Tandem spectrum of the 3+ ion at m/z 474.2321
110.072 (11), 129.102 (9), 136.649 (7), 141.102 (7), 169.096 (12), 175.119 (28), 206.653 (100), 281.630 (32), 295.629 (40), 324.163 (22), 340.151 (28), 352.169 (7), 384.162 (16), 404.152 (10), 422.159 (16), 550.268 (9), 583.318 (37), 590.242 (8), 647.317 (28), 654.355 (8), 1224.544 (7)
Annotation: y1 +R (175.119), y4 +M(ox)ID (550.268), y5 +P (647.317), y5++ (324.163), b3 +HM(ox)H (422.159), b5 +PA (590.242), b5++ (295.629), b6++ +I (352.169), y5-CH4SO (583.318), y6-CH4SO (654.355), b3-H2O (404.152), internal PA-CO (141.102), internal PA (169.096), H immonium (110.072)
Assignment: HM(ox)HPAIAPM(ox)IDR
Probability correct: 98%
Modifications: oxidation on M2 and oxidation on M9
Elemental formula: C60H97N19O17S2
Calculated mass: 1419.6751 Da
Explained intensity: 55%
Bonds covered: 6 of 11
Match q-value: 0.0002
Measured neutral mass: 1419.674 Da
Stretches of unproven order: H1-H3, P4-A5, M9-D11

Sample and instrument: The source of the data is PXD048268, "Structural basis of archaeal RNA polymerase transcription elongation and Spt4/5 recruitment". Species of origin: Pyrococcus furiosus. Protein digestion was performed with trypsin. Mass spectrometer: Q Exactive HF.